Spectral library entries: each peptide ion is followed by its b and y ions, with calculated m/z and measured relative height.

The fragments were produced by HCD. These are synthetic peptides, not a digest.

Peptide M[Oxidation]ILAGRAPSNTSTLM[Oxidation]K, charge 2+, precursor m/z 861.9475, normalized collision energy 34
147.113 500 y1
261.127 807 b2
294.148 999 y2
374.211 557 b3
407.232 307 y3
445.248 135 b4
508.280 173 y4
514.271 192 b10²⁺
564.795 154 b11²⁺
658.370 154 b6
696.360 115 y6
729.408 192 b7
1027.535 115 b10
1128.583 135 b11
1215.615 154 b12
1278.647 96 y12
1316.663 384 b13
1429.747 327 b14

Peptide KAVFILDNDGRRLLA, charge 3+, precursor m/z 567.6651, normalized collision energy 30
200.139 70 b2
203.139 40 y2
299.208 80 b3
343.227 300 y6²⁺
400.741 30 y7²⁺
446.276 30 b4
457.762 290 y8²⁺
515.275 40 y9²⁺
559.360 30 b5
571.817 130 y10²⁺
628.359 260 y11²⁺
685.447 30 y6
693.386 20 b12²⁺
701.894 649 y12²⁺
751.428 839 y13²⁺
786.946 999 y14²⁺
1016.541 30 b9

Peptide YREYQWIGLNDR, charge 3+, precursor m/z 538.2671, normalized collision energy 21
175.119 10 y1
287.651 20 y5²⁺
344.193 70 y6²⁺
370.672 50 b5²⁺
404.189 60 y3
437.233 30 y7²⁺
463.711 220 b6²⁺
517.273 70 y4
520.253 110 b7²⁺
548.764 30 b8²⁺
574.294 999 y5
612.278 20 b4
687.378 140 y6
740.336 180 b5
873.458 50 y7
926.416 320 b6
1039.500 10 b7

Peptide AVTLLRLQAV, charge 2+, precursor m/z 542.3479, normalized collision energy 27
118.086 130 y1
171.113 549 b2
189.123 380 y2
272.160 270 b3
317.182 40 y3
385.245 80 b4
406.771 20 y7²⁺
430.266 30 y4
448.290 100 b8²⁺
457.295 160 y8²⁺
483.808 100 b9²⁺
498.329 40 b5
506.829 10 y9²⁺
586.367 260 y5
654.430 120 b6
699.451 609 y6
767.514 90 b7
812.535 310 y7
895.572 320 b8
913.583 999 y8
966.609 100 b9

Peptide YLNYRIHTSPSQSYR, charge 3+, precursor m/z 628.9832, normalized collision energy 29
175.119 187 y1
277.155 125 b2
369.182 250 y6²⁺
480.756 187 b7²⁺
531.280 125 b8²⁺
574.796 125 b9²⁺
623.322 562 b10²⁺
640.305 125 y5
737.358 624 y6
747.876 187 y12²⁺
804.898 999 y13²⁺
823.446 62 b6
824.390 250 y7
861.440 312 y14²⁺
925.437 250 y8
960.505 62 b7

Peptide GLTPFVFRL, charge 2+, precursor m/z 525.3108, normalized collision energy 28
171.113 240 b2
272.160 190 b3
288.203 20 y2
341.208 20 y5²⁺
389.734 999 y6²⁺
435.271 120 y3
440.258 260 y7²⁺
459.763 30 b8²⁺
534.340 230 y4
681.408 280 y5
778.461 959 y6
879.509 100 y7

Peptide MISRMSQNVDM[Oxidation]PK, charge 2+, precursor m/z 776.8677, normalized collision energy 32
147.113 140 y1
244.166 989 y2
245.132 90 b2
391.201 300 y3
474.723 30 b8²⁺
488.265 40 b4
506.228 60 y4
581.771 110 b10²⁺
619.305 20 b5
654.805 30 y11²⁺
706.337 60 b6
719.339 30 y6
834.396 60 b7
948.439 110 b8
1047.507 150 b9
1065.470 40 y9
1162.534 999 b10
1309.570 350 b11